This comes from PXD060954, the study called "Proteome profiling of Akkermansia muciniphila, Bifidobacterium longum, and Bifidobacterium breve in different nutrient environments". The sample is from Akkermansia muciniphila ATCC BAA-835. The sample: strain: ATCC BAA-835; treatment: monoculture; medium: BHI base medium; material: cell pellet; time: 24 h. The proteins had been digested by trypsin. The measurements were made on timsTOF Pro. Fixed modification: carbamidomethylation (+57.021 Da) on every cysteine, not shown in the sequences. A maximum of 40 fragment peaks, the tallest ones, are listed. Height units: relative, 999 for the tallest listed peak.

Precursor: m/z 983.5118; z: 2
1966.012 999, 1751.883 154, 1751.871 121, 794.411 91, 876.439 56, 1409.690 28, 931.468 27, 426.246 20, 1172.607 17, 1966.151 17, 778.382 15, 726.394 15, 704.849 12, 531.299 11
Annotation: y4 at 426.246, y8 at 794.411, y9 at 931.468, y13(2+) at 704.849, y14(2+) at 778.382, y16 at 1751.883, y16(2+) at 876.439, b10 at 1172.607, p at 1966.012
Putative IDs:
#1 TLPVFSVQYHPEAAPGPR	very likely
Molecular formula: C91H136N24O25 | Theoretical neutral mass: 1965.0108 Da | Intensity explained: 88% | Protein: Carbamoyl phosphate synthase small chain (carA, B2URJ0) | Residues: 333-350 | Precursor neutral mass: 1965.009 Da | Stretches of unproven order: T1-L2, P3-V4, S6-Y9, P11-A14, P15-R18